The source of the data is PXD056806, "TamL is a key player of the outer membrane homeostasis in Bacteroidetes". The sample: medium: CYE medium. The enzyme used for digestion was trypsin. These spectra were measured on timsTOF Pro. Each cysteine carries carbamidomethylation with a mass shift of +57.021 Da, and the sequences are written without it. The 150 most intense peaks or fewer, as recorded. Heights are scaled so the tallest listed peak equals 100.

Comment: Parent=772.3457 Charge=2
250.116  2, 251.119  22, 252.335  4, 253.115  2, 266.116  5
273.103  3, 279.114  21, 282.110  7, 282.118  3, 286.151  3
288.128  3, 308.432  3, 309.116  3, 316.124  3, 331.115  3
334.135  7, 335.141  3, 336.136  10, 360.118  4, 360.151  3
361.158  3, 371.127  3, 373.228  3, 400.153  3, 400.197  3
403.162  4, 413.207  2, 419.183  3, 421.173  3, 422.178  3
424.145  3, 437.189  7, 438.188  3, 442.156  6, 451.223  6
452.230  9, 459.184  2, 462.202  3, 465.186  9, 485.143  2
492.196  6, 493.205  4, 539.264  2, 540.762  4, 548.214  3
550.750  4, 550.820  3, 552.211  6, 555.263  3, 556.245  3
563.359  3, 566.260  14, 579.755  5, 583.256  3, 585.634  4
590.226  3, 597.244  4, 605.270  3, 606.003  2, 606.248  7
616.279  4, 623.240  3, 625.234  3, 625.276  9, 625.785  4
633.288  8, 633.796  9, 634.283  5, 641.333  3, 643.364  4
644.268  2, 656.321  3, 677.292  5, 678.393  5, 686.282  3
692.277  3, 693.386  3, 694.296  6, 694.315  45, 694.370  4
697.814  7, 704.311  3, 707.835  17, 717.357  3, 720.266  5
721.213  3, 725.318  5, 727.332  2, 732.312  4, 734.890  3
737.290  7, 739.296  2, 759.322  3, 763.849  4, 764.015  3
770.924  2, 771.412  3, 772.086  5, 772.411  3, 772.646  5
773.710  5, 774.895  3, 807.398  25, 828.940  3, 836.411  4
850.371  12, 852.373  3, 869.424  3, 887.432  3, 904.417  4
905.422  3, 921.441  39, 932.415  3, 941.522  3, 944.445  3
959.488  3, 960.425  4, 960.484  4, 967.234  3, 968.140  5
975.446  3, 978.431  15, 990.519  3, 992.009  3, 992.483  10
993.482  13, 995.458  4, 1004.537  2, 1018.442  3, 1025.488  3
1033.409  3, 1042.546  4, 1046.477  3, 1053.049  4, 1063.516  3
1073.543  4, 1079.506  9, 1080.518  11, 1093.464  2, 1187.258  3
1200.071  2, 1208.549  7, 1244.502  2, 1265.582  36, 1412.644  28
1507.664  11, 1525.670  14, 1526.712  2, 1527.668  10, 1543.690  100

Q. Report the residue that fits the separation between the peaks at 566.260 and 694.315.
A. For a gap of 128.055, the match is glutamine (Q), with residue mass 128.059.

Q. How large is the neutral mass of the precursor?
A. Subtract 1.00728 from the m/z and multiply the result by 2: 1542.677 Da.

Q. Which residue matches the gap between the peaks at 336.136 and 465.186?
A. The two peaks differ by 129.050; this matches glutamate (E), residue mass 129.043.

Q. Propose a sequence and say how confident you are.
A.
* MFGESANLQDFER (0.99)

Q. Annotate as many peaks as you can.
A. {"251.119": "a2", "279.114": "b2", "286.151": "y2-H2O", "336.136": "b3", "421.173": "internal FGES", "451.223": "y3", "465.186": "b4", "552.211": "b5", "566.260": "y4", "623.240": "b6", "633.288": "y11(2+)", "677.292": "y5-NH3", "694.315": "y5", "697.814": "y12-H2O(2+)", "720.266": "b7-NH3", "737.290": "b7", "807.398": "y6", "850.371": "b8", "904.417": "y7-NH3", "905.422": "y7-NH3 isotope", "921.441": "y7", "960.425": "b9-H2O", "975.446": "y8-NH3", "978.431": "b9", "992.483": "y8", "1079.506": "y9", "1080.518": "y9 isotope", "1093.464": "b10", "1208.549": "y10", "1265.582": "y11", "1412.644": "y12", "1543.690": "precursor"}

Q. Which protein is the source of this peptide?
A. DUF3300 domain-containing protein (SAMN05444388_102334, A0A1M5J0N9), residues 45 to 57.

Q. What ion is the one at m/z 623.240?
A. The ion b6 accounts for m/z 623.240: the first 6 residues (MFGESA), charge 1+.

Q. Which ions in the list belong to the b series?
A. b2, b3, b4, b5, b6, b7, b8, b9 and b10.